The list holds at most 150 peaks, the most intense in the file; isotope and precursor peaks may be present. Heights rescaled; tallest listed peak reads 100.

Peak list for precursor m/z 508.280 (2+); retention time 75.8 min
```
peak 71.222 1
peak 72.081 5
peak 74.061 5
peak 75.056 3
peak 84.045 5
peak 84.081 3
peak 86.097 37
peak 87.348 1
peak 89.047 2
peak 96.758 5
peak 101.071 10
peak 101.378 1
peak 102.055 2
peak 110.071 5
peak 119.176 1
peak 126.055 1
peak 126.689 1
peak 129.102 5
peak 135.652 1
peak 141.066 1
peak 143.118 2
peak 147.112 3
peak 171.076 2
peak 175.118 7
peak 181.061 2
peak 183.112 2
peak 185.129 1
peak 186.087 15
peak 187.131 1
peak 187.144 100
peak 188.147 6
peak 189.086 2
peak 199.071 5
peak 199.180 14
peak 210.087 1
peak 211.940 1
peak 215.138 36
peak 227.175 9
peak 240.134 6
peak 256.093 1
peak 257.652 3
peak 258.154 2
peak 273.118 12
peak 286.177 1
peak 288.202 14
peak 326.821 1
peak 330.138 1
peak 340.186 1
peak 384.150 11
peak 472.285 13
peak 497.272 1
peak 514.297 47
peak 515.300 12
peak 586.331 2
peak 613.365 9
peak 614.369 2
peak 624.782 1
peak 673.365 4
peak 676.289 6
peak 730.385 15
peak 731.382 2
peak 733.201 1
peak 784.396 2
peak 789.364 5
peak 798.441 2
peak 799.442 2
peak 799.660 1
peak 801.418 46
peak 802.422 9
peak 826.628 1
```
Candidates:
* TLAGSNPISR: 99%
PTMs: none
Calculated mass: 1014.5458 Da
Explained intensity: 53%
Bond coverage: 6 of 9
Precursor neutral mass: 1014.545 Da
Fragment annotation:
ion	m/z
a1	74.061
L/I immonium	86.097
y1	175.118
int(LA)	185.129
a2	187.144
a2 13C	188.147
b2	215.138
b3	286.177
int(AGSN)	330.138
y4	472.285
y5	586.331
y6	673.365
y7	730.385
y7 13C	731.382
y8-17	784.396
y8	801.418
y8 13C	802.422

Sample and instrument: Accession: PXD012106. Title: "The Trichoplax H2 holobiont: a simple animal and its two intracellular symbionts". The sample material stems from Trichoplax sp. H2. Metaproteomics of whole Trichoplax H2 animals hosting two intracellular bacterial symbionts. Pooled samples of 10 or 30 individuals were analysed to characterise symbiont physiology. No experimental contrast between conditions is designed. Proteins were proteolysed with trypsin. Recorded with HCD fragmentation (instrument: Q Exactive).